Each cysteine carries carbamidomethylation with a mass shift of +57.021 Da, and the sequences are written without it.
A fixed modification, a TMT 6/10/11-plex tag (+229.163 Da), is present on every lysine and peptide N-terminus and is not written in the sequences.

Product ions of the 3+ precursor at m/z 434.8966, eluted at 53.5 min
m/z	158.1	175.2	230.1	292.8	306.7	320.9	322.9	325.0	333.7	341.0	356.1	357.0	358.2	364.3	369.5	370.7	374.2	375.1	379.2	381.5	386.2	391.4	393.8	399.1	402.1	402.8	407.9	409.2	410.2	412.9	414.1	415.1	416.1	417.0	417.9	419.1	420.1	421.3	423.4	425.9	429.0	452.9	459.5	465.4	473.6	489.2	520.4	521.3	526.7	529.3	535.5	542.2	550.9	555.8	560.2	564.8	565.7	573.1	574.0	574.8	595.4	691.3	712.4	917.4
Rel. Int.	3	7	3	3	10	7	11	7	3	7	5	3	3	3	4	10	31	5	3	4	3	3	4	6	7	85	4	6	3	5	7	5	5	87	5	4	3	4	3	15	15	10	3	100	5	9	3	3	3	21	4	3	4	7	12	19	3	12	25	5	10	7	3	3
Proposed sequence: RPEMADQAR, probability 0.99
Calculated monoisotopic mass: 1301.6713 Da; Mass error: -2.6 ppm; Explained intensity: 37%; Bonds covered: 7 of 8; Precursor neutral mass: 1301.668 Da
Peak assignments: 175.2 y1 | 374.2 y3 | 489.2 y4 | 560.2 y5 | 691.3 y6 | 917.4 y8 | 386.2 b1 | 306.7 b3^2+ | 465.4 b6^2+ | 529.3 b7^2+ | 564.8 b8^2+ | 158.1 y1-NH3 | 595.4 b3-NH3 | 429.0 prec-H2O^3+ | 375.1 y3 iso1

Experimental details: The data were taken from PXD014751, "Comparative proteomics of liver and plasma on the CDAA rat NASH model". Sample origin: Rattus norvegicus. Digest: trypsin. MS2 spectra: CID, acquired on Orbitrap Fusion Lumos. Fragments were measured at unit resolution, so match them within 0.5 m/z.